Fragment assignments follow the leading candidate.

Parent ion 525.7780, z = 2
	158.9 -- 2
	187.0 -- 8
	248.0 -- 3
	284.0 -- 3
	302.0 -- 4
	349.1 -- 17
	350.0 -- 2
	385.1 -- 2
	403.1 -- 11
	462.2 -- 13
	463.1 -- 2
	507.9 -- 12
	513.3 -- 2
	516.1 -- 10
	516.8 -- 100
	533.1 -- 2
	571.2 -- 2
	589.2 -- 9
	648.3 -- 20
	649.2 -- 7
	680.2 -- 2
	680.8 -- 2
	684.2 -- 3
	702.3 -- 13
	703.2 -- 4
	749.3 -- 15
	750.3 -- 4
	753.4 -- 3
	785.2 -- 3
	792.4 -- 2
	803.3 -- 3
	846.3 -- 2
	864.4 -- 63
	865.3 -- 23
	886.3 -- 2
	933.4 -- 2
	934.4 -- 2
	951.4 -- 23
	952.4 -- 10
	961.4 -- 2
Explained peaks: 248.0 = y2 +TK, 349.1 = y3 +T, 462.2 = y4 +I, 648.3 = y5 +W, 749.3 = y6 +T, 864.4 = y7 +D, 951.4 = y8 +S, 187.0 = b2 +VS, 302.0 = b3 +D, 403.1 = b4 +T, 589.2 = b5 +W, 702.3 = b6 +I, 803.3 = b7 +T, 846.3 = y7-H2O, 933.4 = y8-H2O, 934.4 = y8-NH3, 284.0 = b3-H2O, 385.1 = b4-H2O, 571.2 = b5-H2O, 684.2 = b6-H2O, 785.2 = b7-H2O, 886.3 = b8-H2O, 516.8 = precursor-H2O(2+), 350.0 = y3 M+1, 463.1 = y4 M+1, 649.2 = y5 M+1, 703.2 = b6 M+1, 750.3 = y6 M+1, 865.3 = y7 M+1, 952.4 = y8 M+1
Best match: VSDTWITTK
Est. probability: 0.99
Lower-ranked matches: none close
Modified residues: none; Elemental formula: C47H75N11O16; Theoretical neutral mass: 1049.5393 Da; Error: +2.0 ppm; Precursor neutral mass: 1049.541 Da; Specificity: one end was not made by the enzyme; Order not fixed by the main ion series: T8-K9

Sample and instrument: The study asks which serum proteins travel with IgA1 in circulating immune complexes in IgA nephropathy. Serum IgA1 from patients and healthy controls was purified and separated by size exclusion chromatography into three molecular forms: immune complexes, polymeric IgA1 and monomeric IgA1. Each form was proteolytically digested and its proteome profiled by LC-MS. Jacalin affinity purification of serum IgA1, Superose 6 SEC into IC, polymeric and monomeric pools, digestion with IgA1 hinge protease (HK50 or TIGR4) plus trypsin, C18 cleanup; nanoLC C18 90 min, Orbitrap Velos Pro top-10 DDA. The proteins were cleaved with trypsin. Spectra from LTQ Orbitrap Velos. Expect fragment mass errors of up to 0.5 m/z.